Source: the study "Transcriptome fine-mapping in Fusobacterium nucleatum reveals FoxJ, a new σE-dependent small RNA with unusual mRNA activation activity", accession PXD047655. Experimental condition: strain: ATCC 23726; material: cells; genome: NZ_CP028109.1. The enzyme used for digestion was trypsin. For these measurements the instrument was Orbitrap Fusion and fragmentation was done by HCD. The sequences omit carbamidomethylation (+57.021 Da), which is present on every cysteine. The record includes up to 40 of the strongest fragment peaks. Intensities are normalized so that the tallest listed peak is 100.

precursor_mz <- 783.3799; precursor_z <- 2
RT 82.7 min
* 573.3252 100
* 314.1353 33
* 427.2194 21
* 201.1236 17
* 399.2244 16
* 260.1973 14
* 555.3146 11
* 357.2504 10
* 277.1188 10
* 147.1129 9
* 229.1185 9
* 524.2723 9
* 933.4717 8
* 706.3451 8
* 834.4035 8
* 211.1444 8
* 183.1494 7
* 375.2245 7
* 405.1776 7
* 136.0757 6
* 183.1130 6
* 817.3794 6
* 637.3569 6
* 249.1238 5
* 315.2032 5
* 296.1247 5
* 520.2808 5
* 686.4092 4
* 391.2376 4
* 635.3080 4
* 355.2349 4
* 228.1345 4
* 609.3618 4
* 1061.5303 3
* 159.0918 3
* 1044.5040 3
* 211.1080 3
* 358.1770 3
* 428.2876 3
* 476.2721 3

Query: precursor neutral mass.
The m/z less the proton mass (1.00728), all multiplied by 2, is 1564.745 Da.

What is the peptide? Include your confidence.
EVFEQVQADEMLK 0.99

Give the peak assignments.
147.1129: y1
260.1973: y2
391.2376: y3
520.2808: y4
635.3080: y5
706.3451: y6
834.4035: y7
933.4717: y8
1061.5303: y9
229.1185: b2
817.3794: y7-NH3
1044.5040: y9-NH3
211.1080: b2-H2O
358.1770: b3-H2O
201.1236: a2
405.1776: int FEQ

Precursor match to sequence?
Since the calculated m/z is 783.3794, the error works out to +0.6 ppm.

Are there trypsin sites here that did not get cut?
It has none.

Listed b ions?
b2.